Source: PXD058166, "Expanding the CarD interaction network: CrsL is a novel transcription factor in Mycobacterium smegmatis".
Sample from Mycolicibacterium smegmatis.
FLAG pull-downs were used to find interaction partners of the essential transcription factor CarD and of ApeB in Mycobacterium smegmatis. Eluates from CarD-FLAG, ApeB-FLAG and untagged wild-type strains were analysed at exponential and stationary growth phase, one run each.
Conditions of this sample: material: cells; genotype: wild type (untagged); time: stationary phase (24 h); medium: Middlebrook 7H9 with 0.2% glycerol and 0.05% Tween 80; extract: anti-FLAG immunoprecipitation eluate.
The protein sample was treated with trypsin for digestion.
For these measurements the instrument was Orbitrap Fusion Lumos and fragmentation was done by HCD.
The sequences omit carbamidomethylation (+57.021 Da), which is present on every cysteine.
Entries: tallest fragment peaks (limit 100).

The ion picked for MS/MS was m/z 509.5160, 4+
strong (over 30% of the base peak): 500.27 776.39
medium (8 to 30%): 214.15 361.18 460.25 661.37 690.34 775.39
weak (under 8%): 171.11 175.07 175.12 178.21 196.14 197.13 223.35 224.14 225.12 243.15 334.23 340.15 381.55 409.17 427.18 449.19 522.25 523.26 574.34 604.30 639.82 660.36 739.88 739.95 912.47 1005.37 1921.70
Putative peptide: SAVADLVTAGTHPSCPKPAR (prob. 90%)
Monoisotopic mass: 2034.0317 Da | Precursor error: +1.6 ppm | Explained intensity: 10% | Bonds covered: 6 of 19 | Taxon: Mycolicibacterium smegmatis | Precursor neutral mass: 2034.035 Da | Residues the ladder does not order: S1-L6, G10-H12, P13-A19
Peak annotations: 175.12 = y1 +R; 912.47 = y8; 604.30 = y11^2 +GTH; 639.82 = y12^2 +A; 690.34 = y13^2 +T; 739.88 = y14^2 +V